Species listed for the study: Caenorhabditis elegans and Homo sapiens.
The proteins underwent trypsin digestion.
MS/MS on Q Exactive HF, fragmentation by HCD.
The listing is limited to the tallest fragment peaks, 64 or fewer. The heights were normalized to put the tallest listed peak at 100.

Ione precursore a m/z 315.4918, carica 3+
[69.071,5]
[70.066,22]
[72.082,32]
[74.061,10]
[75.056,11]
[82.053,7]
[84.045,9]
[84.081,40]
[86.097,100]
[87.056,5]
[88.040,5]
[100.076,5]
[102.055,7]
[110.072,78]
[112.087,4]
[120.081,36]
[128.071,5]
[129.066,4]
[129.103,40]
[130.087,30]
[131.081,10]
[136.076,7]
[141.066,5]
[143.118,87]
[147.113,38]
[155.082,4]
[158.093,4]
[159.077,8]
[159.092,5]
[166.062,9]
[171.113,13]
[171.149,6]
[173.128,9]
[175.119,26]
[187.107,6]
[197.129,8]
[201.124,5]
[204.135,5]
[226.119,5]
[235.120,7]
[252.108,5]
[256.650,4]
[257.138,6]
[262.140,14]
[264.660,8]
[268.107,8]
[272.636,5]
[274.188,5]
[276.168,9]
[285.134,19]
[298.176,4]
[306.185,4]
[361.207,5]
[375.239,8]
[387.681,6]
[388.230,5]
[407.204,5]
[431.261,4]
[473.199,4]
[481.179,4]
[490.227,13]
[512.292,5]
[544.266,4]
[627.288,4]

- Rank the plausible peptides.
  GIFHNNDK
Confidence: confident

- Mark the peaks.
  y1²⁺	74.061
immonium K-NH3	84.081
immonium L/I	86.097
immonium N	87.056
immonium D	88.040
immonium H	110.072
immonium F	120.081
y1-H2O	129.103
y1-NH3	130.087
a2	143.118
y1	147.113
b2	171.113
internal-HN	252.108
internal-FH-CO	257.138
y2	262.140
internal-FH	285.134
y6²⁺	387.681
y4-NH3	473.199
internal-HNND	481.179
y4	490.227
y5	627.288

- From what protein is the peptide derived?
  arginine kinase (CELE_F32B5.1, O01854, Caenorhabditis elegans), residues 280 to 287 (other genes whose proteins hold it: 1).

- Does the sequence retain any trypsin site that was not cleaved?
  There are none.

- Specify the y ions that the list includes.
  y1, y2, y4, y5 and y6.

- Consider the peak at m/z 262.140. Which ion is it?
  The peak at m/z 262.140 is y2: the last 2 residues (DK), charge 1+.